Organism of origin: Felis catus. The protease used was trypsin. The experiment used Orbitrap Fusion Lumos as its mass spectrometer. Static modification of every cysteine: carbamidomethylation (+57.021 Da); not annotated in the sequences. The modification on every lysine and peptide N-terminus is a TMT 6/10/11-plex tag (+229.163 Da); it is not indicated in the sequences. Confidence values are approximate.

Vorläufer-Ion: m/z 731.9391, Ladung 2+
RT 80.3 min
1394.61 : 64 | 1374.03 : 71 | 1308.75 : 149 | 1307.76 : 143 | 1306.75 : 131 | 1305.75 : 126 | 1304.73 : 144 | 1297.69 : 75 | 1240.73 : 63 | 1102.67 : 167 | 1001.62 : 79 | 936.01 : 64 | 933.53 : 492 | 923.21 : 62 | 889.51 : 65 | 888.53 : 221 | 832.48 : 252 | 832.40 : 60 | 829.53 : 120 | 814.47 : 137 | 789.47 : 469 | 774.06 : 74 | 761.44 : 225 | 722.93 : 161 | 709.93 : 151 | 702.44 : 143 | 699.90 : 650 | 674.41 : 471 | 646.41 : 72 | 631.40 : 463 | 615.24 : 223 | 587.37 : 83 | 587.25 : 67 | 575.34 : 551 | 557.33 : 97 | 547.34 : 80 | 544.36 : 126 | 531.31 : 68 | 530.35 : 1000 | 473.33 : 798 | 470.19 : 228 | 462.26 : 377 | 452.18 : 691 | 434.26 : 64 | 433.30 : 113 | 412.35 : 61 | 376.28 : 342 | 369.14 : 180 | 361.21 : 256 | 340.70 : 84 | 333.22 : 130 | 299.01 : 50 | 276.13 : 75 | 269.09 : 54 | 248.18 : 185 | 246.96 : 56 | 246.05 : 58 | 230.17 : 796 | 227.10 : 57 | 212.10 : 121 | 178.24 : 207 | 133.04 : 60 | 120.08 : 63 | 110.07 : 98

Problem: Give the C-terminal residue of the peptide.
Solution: K, lysine.

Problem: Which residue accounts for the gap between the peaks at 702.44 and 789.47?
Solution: The match is serine (S): gap 87.03, residue mass 87.03.

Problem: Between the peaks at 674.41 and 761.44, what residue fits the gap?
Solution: Observed 87.03, residue mass 87.03, matched to serine (S).

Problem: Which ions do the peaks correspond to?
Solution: y1 +K at 376.28; y2 +G at 433.30; y3 +P at 530.35; y4 +T at 631.40; y5 +A at 702.44; y6 +S at 789.47; y7 +V at 888.53; y8 +L at 1001.62; y9 +T at 1102.67; b1 +M at 361.21; b2 +T at 462.26; b3 +L at 575.34; b4 +V at 674.41; b5 +S at 761.44; b6 +A at 832.48; b7 +T at 933.53; b3-H2O at 557.33; b6-H2O at 814.47; a1 at 333.22; a2 at 434.26; a3 at 547.34; a4 at 646.41; precursor-H2O^2 at 722.93; whole tag at 230.17

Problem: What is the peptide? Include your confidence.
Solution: MTLVSATPGK (prob. 99%)

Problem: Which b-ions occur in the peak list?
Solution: b1, b2, b3, b4, b5, b6 and b7.

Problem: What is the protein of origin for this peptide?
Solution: Thioesterase domain-containing protein (ACOT13, A0ABI7ZDU6), residues 28 to 37.